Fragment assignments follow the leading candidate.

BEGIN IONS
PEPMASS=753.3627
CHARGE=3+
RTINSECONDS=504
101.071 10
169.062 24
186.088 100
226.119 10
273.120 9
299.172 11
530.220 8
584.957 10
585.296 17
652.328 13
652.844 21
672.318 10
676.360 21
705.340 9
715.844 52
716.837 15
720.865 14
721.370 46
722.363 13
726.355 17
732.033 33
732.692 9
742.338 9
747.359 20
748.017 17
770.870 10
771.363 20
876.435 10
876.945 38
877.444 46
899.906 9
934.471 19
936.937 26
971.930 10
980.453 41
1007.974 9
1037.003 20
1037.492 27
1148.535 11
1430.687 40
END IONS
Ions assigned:
ion	m/z
y6+	676.360
y10+	1148.535
y13+	1430.687
y13++	715.844
y17++	936.937
y18++	980.453
y19++	1037.003
b2+	186.088
b3+	299.172
y14-H2O++	770.870
y14-NH3++	771.363
y16-NH3++	899.906
y18-NH3++	971.930
b2-NH3+	169.062
precursor-H2O+++	747.359
internal-QP	226.119
internal-SGQ	273.120
Q immonium	101.071
Interpretation: GQLSGQEQPGQDEEVSQDKAK
How sure: strong, 90%
Modifications: none | Calculated monoisotopic mass: 2257.0458 Da | Intensity explained: 52% | Bond coverage: 6 of 20 | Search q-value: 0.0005 | Protein: Uncharacterized protein (DEACI_1926, A0A8S0WFQ9) | Location: 75-95 | Organism: Acididesulfobacillus acetoxydans | Observed mass: 2257.066 Da | Specificity: one end was not made by the enzyme

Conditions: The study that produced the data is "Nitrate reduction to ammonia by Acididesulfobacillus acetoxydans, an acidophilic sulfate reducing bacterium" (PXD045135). Sample species: Acididesulfobacillus acetoxydans. Cells sonicated, proteins reduced, alkylated, captured by protein aggregation capture, trypsin digested, C8 cleanup; nanoLC EASY-nLC1000 C18 50 min gradient, Orbitrap Exploris 480 DDA, MaxQuant LFQ. Sample conditions: strain: DSM 29876; material: cells; medium: anoxic basal medium with glycerol and yeast extract; time: mid-exponential phase; treatment: nitrate as electron acceptor (20 mM nitrate). Protein cleavage by trypsin. Mass spectrometer Orbitrap Exploris 480, fragmentation HCD.